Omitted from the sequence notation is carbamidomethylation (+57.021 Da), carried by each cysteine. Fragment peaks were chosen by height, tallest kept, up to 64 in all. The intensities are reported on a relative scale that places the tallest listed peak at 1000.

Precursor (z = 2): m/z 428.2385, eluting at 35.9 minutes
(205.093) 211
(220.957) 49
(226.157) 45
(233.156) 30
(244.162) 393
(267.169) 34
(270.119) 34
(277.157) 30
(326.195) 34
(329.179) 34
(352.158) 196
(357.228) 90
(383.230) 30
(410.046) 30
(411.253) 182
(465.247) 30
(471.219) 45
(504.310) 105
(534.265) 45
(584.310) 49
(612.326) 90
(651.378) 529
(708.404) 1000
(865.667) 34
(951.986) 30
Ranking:
- FGFFLPK - 99%
Modified residues: none | Monoisotopic mass: 854.4691 Da | Precursor mass error: -7.7 ppm | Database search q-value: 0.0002 | Measured neutral mass: 854.462 Da | Order not fixed by the main ion series: F4-L5, P6-K7
Fragment assignments: y6 708.40, y5 651.38, y2 244.16, b2 205.09, b3 352.16, y4 504.31, b5 612.33, a5 584.31, y5²⁺ 326.20, internal-GFFL 465.25

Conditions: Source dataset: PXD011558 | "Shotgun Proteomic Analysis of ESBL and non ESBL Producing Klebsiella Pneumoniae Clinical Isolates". The sample comes from Klebsiella pneumoniae subsp. pneumoniae KP5-1. Cleavage enzyme: trypsin. MS used: TripleTOF 5600.